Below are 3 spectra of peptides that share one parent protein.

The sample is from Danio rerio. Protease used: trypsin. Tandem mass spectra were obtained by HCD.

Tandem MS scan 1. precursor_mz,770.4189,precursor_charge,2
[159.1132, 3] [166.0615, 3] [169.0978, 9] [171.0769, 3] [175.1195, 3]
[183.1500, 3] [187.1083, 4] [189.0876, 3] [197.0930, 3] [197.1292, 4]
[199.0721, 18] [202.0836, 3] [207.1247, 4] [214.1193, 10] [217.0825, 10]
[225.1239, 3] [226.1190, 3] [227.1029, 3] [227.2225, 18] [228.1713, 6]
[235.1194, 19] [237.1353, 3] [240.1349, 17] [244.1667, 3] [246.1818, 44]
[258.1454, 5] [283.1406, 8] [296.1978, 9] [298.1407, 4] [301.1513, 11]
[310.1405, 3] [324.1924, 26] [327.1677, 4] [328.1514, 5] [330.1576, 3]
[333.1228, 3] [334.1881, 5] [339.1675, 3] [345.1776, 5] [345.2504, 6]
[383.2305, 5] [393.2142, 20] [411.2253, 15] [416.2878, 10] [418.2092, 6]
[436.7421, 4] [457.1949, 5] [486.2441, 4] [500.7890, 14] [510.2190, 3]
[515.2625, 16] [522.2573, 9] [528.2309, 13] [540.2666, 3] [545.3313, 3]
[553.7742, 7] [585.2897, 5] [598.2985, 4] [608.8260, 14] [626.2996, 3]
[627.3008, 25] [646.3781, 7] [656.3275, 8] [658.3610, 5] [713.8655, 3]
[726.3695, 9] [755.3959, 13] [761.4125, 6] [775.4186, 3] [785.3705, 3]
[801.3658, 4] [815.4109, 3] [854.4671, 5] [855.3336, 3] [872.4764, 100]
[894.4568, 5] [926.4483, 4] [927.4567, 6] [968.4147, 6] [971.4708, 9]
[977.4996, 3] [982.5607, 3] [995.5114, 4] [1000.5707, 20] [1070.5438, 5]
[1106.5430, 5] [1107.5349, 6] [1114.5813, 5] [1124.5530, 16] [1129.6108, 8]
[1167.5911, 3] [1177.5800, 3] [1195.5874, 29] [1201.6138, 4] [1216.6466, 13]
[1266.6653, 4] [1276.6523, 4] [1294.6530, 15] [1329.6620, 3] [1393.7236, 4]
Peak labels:
159.1132 → internal-VS-CO
169.0978 → internal-VS-H2O
187.1083 → internal-VS
189.0876 → internal-SE-CO
197.1292 → a2
199.0721 → internal-SE-H2O
217.0825 → internal-SE
225.1239 → b2
227.1029 → internal-PE
228.1713 → y2-H2O
240.1349 → internal-EK-H2O
246.1818 → y2
258.1454 → internal-EK
296.1978 → a3
310.1405 → internal-PET-H2O
324.1924 → b3
327.1677 → internal-SEK-H2O
328.1514 → internal-PET
345.1776 → internal-SEK
345.2504 → y3
383.2305 → a4
393.2142 → b4-H2O
411.2253 → b4
416.2878 → y4
436.7421 → y8²⁺
457.1949 → internal-PETE
500.7890 → y9²⁺
522.2573 → b5-H2O
528.2309 → internal-PETEA
540.2666 → b5
545.3313 → y5
553.7742 → b10-H2O²⁺
598.2985 → b11²⁺
608.8260 → y11²⁺
627.3008 → internal-PETEAV
646.3781 → y6
658.3610 → y12²⁺
761.4125 → precursor-H2O²⁺
775.4186 → y7
854.4671 → y8-H2O
872.4764 → y8
894.4568 → b8
977.4996 → b9-H2O
982.5607 → y9-H2O
995.5114 → b9
1000.5707 → y9
1106.5430 → b10-H2O
1124.5530 → b10
1129.6108 → y10
1167.5911 → a11
1177.5800 → b11-H2O
1195.5874 → b11
1216.6466 → y11
1266.6653 → a12
1276.6523 → b12-H2O
1294.6530 → b12
1393.7236 → b13
Rank 1: (-17.03)-QLVSEKPETEAVVK - very strong

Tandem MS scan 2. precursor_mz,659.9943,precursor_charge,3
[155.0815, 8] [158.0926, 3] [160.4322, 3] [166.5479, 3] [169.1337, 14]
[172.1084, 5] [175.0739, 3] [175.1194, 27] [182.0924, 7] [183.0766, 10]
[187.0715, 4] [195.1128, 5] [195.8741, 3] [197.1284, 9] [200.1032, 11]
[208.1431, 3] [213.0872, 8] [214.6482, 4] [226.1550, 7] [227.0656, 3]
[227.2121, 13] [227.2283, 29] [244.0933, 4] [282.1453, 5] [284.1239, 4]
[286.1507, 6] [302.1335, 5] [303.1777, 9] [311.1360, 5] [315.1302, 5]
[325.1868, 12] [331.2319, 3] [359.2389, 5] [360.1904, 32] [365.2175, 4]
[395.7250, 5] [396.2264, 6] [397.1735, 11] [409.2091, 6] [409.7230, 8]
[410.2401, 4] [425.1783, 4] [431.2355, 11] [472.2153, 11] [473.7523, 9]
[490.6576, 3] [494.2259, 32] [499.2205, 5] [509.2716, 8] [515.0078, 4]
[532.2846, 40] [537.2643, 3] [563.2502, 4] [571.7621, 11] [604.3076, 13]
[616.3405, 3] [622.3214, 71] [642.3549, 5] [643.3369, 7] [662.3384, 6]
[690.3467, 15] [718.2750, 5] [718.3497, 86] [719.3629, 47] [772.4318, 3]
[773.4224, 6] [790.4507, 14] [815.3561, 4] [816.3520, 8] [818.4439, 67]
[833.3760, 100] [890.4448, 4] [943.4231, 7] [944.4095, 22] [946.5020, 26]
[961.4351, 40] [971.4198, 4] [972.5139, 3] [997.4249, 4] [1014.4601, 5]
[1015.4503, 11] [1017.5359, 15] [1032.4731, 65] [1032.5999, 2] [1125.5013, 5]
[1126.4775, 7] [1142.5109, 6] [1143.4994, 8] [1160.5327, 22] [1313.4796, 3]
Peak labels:
158.0926 → y1-NH3
169.1337 → internal-PV-CO
172.1084 → internal-QA-CO
175.1194 → y1
187.0715 → internal-GE
195.1128 → internal-PP
197.1284 → internal-PV
200.1032 → internal-QA
208.1431 → b2-H2O
213.0872 → internal-PD
226.1550 → b2
244.0933 → internal-QD
282.1453 → internal-PPS
286.1507 → y2-NH3
303.1777 → y2
315.1302 → internal-AQD
325.1868 → internal-PVQ
360.1904 → b7²⁺
396.2264 → internal-PVQA
397.1735 → internal-PSPD
409.2091 → internal-PDPV
409.7230 → b8²⁺
410.2401 → b4
431.2355 → y3
472.2153 → y8-H2O²⁺
473.7523 → b9²⁺
494.2259 → internal-PPSPD
509.2716 → b10²⁺
532.2846 → y4
537.2643 → internal-PDPVQ
571.7621 → y10-H2O²⁺
604.3076 → b6-H2O
622.3214 → b6
718.3497 → y6
790.4507 → a8
816.3520 → y7-NH3
818.4439 → b8
833.3760 → y7
943.4231 → y8-H2O
944.4095 → y8-NH3
946.5020 → b9
961.4351 → y8
1014.4601 → y9-H2O
1015.4503 → y9-NH3
1017.5359 → b10
1032.4731 → y9
1142.5109 → y10-H2O
1143.4994 → y10-NH3
1160.5327 → y10
Rank 1: KPPSPDPVQAQDGETQQR - very strong

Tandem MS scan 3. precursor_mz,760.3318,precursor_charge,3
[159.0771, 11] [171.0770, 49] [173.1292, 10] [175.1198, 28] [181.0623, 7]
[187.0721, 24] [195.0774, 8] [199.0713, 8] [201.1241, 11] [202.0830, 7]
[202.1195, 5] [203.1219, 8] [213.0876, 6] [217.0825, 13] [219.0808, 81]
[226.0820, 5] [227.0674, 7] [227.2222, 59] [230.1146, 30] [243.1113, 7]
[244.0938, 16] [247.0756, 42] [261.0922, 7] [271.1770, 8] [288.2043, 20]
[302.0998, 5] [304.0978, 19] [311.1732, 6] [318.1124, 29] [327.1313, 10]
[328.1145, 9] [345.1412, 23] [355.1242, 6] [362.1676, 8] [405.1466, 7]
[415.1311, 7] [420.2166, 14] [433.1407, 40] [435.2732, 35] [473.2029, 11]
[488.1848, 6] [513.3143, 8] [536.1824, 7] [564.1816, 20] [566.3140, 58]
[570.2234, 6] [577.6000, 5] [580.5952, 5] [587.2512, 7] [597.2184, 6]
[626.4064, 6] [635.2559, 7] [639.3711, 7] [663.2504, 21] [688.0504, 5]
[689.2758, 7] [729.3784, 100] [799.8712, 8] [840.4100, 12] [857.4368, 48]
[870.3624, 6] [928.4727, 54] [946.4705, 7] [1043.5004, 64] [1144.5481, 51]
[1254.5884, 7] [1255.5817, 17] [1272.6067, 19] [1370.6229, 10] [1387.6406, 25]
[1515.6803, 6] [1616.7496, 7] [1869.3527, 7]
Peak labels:
159.0771 → internal-GE-CO
173.1292 → internal-VT-CO
175.1198 → y1
187.0721 → internal-GE
199.0713 → internal-TD-H2O
201.1241 → internal-VT
202.1195 → internal-TQ-CO
217.0825 → internal-TD
219.0808 → a2
230.1146 → internal-TQ
244.0938 → internal-QD
247.0756 → b2
261.0922 → internal-EM
271.1770 → y2-NH3
288.2043 → y2
304.0978 → b3
318.1124 → internal-MGE
327.1313 → internal-TQD-H2O
345.1412 → internal-TQD
405.1466 → a4
415.1311 → b4-H2O
433.1407 → b4
435.2732 → y3
473.2029 → internal-TQDQ
536.1824 → a5
564.1816 → b5
566.3140 → y4
635.2559 → a6
663.2504 → b6
729.3784 → y5
799.8712 → y13-H2O²⁺
840.4100 → y6-NH3
857.4368 → y6
928.4727 → y7
1043.5004 → y8
1144.5481 → y9
1254.5884 → y10-H2O
1255.5817 → y10-NH3
1272.6067 → y10
1387.6406 → y11
1616.7496 → y13
Rank 1: DMGEMVTQDQTDAQYMFLR - very strong

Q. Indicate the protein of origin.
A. Spectrin beta chain (sptbn1, A0AB13A3L2).